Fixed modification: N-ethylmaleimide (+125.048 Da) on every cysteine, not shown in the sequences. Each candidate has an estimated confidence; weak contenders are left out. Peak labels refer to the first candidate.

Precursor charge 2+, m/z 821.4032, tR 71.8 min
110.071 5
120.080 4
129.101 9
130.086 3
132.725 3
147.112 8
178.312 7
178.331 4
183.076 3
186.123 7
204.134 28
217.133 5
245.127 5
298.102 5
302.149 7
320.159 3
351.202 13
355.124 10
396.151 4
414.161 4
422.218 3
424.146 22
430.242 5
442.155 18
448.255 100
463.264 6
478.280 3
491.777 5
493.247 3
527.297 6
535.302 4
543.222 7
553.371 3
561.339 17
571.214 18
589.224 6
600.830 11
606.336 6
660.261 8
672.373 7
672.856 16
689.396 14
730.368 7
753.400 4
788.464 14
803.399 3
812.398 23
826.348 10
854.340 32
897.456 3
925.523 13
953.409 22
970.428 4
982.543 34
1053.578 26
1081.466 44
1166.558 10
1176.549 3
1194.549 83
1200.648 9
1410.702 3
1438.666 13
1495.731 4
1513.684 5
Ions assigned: {"H immonium": 110.071, "F immonium": 120.080, "y_1-H2O": 129.101, "y_1-NH3": 130.086, "y_1": 147.112, "b_2": 183.076, "y_2-H2O": 186.123, "y_2": 204.134, "internal-PF-CO": 217.133, "internal-PF": 245.127, "b_3": 298.102, "internal-PFG": 302.149, "y_3": 351.202, "b_4": 355.124, "a_5": 414.161, "b_5-H2O": 424.146, "y_4-H2O": 430.242, "b_5": 442.155, "y_4": 448.255, "y_8++": 463.264, "y_9++": 491.777, "y_10++": 527.297, "y_5": 561.339, "b_6-H2O": 571.214, "b_6": 589.224, "y_11++": 600.830, "b_7": 660.261, "y_6-NH3": 672.373, "y_13++": 672.856, "y_6": 689.396, "y_14++": 730.368, "y_7": 788.464, "prec-H2O++": 812.398, "a_9": 826.348, "b_9": 854.340, "y_8": 925.523, "b_10": 953.409, "y_9": 982.543, "y_10": 1053.578, "b_11": 1081.466, "a_12": 1166.558, "b_12-H2O": 1176.549, "b_12": 1194.549, "y_11": 1200.648, "b_14": 1438.666}
Match: [Gln->pyro-Glu]-QADGSFAGHVQLPFGK (confidence 99%)
Mods: cyclisation to pyroglutamate on the N-terminus; Theoretical neutral mass: 1640.7947 Da; Error: -1.7 ppm; Explained intensity: 90%; Bond coverage: 14 of 15; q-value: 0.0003; Order taken from the database: Q1-A2

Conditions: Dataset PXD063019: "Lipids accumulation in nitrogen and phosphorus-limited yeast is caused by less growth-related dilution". The study's record names Yarrowia lipolytica and Rhodotorula toruloides. Sample conditions: strain: IFO0880; material: cells; method: label-free data-dependent acquisition, Orbitrap Fusion Lumos. The proteins were cleaved with trypsin. Fragmentation mode: HCD.